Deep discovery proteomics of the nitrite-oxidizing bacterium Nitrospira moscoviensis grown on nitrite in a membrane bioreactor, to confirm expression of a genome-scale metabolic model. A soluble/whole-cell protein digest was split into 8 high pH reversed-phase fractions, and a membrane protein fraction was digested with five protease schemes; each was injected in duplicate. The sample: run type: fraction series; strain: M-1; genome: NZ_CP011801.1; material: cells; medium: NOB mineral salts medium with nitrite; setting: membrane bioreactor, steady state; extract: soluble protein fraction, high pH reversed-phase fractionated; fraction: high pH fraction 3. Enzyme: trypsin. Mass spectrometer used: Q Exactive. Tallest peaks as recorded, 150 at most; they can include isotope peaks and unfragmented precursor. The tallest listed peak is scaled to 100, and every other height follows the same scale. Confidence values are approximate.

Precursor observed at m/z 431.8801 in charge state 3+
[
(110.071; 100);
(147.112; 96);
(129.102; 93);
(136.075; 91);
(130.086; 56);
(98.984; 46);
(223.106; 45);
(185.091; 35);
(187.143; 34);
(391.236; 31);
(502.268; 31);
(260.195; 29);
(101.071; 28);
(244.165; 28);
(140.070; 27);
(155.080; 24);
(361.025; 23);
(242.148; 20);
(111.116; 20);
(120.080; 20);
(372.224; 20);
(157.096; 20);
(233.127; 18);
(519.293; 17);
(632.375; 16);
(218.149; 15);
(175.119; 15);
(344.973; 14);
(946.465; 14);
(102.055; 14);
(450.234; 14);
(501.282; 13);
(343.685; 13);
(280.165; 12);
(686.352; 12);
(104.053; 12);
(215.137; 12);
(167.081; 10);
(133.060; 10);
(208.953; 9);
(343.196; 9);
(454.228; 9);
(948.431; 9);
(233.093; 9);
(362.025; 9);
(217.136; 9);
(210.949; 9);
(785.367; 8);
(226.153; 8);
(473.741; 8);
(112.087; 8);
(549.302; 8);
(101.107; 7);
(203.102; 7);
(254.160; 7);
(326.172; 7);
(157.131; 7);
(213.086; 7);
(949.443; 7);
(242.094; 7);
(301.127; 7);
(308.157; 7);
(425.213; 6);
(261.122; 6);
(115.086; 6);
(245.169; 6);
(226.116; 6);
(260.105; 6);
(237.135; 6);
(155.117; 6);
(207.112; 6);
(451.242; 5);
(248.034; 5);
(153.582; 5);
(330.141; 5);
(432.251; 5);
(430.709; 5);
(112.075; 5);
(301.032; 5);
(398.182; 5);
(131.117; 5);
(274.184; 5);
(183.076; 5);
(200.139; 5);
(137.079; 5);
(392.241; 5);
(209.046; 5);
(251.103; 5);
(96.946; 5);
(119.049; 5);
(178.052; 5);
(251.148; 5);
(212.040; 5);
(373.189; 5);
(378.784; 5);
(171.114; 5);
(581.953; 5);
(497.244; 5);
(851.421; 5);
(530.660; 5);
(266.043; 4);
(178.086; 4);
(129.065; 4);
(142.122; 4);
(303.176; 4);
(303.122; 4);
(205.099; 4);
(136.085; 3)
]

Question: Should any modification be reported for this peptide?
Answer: The answer is no.

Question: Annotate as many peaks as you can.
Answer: 147.11 = y1 +K, 218.15 = y2 +A, 450.23 = y4 +TM, 549.30 = y5 +V, 686.35 = y6 +H, 343.69 = y6(2+), 425.21 = y7(2+) +Y, 946.47 = y8 +P, 473.74 = y8(2+), 185.09 = b2 +PS, 129.10 = y1-H2O, 130.09 = y1-NH3, 200.14 = y2-H2O, 167.08 = b2-H2O, 330.14 = b3-H2O, 157.10 = a2, 398.18 = internal-PYH, 497.24 = internal-PYHV, 101.11 = imm K, 104.05 = imm M, 110.07 = imm H, 136.08 = imm Y, 137.08 = imm Y iso1

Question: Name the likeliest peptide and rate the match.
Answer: PSYPYHVTMAK [secure]

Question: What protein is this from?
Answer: Putative Nitrite oxidoreductase, alpha subunit (NITMOv2_4033, A0A0K2GIJ5), residues 1005 to 1015; it is shared, with other genes numbering 2.